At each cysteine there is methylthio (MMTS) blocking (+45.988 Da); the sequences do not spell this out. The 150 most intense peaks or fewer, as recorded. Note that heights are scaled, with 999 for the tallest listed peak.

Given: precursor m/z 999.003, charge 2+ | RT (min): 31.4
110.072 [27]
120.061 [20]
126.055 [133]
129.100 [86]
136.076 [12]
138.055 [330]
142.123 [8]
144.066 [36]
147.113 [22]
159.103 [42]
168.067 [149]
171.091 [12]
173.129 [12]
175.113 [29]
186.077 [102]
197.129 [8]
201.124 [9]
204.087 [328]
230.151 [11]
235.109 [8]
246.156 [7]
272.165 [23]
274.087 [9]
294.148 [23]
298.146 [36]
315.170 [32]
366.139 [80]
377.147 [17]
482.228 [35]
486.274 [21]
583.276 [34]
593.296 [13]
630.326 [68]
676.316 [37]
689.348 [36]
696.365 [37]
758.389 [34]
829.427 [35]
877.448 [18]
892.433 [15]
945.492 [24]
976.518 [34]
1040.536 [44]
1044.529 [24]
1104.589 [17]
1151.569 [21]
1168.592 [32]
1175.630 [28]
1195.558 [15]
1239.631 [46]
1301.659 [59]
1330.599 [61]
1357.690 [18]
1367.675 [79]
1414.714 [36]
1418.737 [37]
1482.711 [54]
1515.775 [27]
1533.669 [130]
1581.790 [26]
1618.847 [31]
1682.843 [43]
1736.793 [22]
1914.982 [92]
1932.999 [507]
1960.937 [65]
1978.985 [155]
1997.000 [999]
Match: KWTVDGAAQSTGVLTSTM[Oxidation]K
Confidence in the match: high, 99%
PTMs: oxidation on M18; Chemical formula: C85H141N23O30S; Calculated mass: 1995.9935 Da; Matched intensity: 39%; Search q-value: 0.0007; Protein: Ig kappa chain C region, A allele (EOD39_18197, A0A444V1B7); Location: 37-55; Neutral mass: 1995.991 Da; Specificity: one end was not made by the enzyme; Residues whose order the peaks leave open: K1-W2, G6-A7, T11-V13, S16-T17
Fragment matches: 147.113 y1, 230.151 y2-CH4SO, 294.148 y2, 482.228 y4, 583.276 y5, 630.326 b5, 696.365 y6, 758.389 b7, 829.427 b8, 1040.536 y10, 1044.529 b10, 1104.589 y11-CH4SO, 1151.569 y11-NH3, 1168.592 y11, 1175.630 y12-CH4SO, 1239.631 y12, 1301.659 b13, 1367.675 y14, 1414.714 b14, 1482.711 y15, 1515.775 b15, 1581.790 y16, 1682.843 y17, 1997.000 parent

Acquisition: The sample is from Acipenser baerii. Recorded for this sample: material: seminal plasma; treatment: LH-RH injection. The peptides come from proteins digested with trypsin. Run on Orbitrap Exploris 480.